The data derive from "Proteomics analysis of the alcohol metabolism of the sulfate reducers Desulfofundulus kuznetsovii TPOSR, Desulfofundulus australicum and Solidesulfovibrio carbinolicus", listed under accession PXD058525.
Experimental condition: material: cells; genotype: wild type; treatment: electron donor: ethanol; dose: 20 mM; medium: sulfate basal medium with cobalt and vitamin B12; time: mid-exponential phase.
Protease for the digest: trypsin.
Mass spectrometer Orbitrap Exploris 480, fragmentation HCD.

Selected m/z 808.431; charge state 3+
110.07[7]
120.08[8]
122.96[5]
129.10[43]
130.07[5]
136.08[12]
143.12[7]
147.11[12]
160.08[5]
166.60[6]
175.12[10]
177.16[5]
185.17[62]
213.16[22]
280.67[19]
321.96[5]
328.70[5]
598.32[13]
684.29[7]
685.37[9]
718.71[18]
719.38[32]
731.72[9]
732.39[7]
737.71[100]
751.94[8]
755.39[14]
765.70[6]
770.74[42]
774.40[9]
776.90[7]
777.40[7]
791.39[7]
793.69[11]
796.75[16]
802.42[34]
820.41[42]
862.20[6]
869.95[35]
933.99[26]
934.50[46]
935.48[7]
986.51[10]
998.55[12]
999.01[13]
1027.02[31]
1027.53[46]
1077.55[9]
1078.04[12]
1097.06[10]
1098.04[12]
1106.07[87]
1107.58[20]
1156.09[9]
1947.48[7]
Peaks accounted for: y1+ = 175.12, y5++ = 280.67, y8+ = 935.48, y10++ = 598.32, y12++ = 719.38, y13++ = 776.90, y14++ = 820.41, y15++ = 869.95, y16++ = 933.99, y18++ = 1027.02, y19++ = 1077.55, y19+++ = 718.71, y20++ = 1106.07, y20+++ = 737.71, y21+++ = 770.74, b2+ = 213.16, b10+ = 986.51, y7-NH3+ = 755.39, y20-H2O++ = 1097.06, a2+ = 185.17, parent-H2O+++ = 802.42, F immonium = 120.08, Y immonium = 136.08, y13++ isotope = 777.40, y18++ isotope = 1027.53
Matches:
  LVGTGEKVSDLELFYPDRAASR, probability 99%
PTMs: none
Calculated monoisotopic mass: 2422.2492 Da
Share of listed intensity explained: 68%
Bonds covered: 13 of 21
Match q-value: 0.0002
Source protein: Signal recognition particle protein (ffh, A0A4P6HYX9)
Order taken from the database: G5-E6, L11-E12, L13-F14, Y15-D17, R18-S21